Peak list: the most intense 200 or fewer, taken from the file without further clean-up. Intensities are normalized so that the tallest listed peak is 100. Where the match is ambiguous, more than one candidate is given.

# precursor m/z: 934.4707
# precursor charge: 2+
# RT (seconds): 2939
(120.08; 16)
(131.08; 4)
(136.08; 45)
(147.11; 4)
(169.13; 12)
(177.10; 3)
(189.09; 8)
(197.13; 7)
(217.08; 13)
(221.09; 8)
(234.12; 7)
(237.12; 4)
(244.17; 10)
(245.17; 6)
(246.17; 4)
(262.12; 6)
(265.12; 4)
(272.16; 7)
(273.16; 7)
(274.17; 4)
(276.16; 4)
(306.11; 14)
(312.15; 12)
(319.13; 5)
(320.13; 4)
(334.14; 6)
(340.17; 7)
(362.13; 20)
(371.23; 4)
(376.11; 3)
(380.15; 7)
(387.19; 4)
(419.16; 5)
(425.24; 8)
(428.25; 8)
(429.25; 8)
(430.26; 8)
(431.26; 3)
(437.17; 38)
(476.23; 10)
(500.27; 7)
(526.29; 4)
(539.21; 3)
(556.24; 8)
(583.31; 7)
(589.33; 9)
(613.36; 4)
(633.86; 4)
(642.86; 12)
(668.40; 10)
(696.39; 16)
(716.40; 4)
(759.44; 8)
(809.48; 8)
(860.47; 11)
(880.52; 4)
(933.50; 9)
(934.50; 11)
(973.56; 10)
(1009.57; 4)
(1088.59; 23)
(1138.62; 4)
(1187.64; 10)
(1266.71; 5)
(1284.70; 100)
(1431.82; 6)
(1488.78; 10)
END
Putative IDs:
- DTYGFPVDLTGLIAEEK (prob. 0.99)
Chemical formula: C85H130N18O29 | Calculated mass: 1866.9251 Da | Precursor error: +0.9 ppm | Intensity explained: 66% | Bond coverage: 13 of 16 | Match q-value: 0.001 | Protein match: Alanine--tRNA ligase, cytoplasmic (AARS1, P49588) | Protein positions: 416-432 | Organism: Homo sapiens | Residues whose order the peaks leave open: D1-T2, G11-L12, A14-E15
Annotation: 1284.70 [y12] | 136.08 [imm Y] | 437.17 [b4] | 1088.59 [y10] | 362.13 [b3-H2O] | 120.08 [imm F] | 217.08 [b2] | 169.13 [int PV-CO] | 642.86 [y12++] | 312.15 [int PVD] | 860.47 [y8] | 476.23 [y4] | 973.56 [y9] | 1488.78 [y14] | 1187.64 [y11] | 589.33 [y5] | 189.09 [a2] | 759.44 [y7] | 221.09 [int YG] | 425.24 [int PVDL] | 272.16 [int LTG] | 380.15 [b3] | 583.31 [int PVDLTG] | 197.13 [int PV] | 419.16 [b4-H2O] | 1266.71 [y12-H2O] | 237.12 [int TY-CO] | 633.86 [y12-H2O++] | 276.16 [y2] | 265.12 [int TY] | 147.11 [y1] | 387.19 [y3-H2O]

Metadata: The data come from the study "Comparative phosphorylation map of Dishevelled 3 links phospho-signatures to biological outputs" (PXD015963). Sample species: Homo sapiens. Experimental condition: strain: HEK293T; material: cells, anti-FLAG immunoprecipitate (DVL3 gel band); genotype: FLAG-DVL3 overexpression; treatment: TTBK2 co-expression; extract: unenriched digest. Proteolytic enzyme: trypsin. The mass spectrometer used was LTQ Orbitrap Elite, with HCD as the fragmentation method.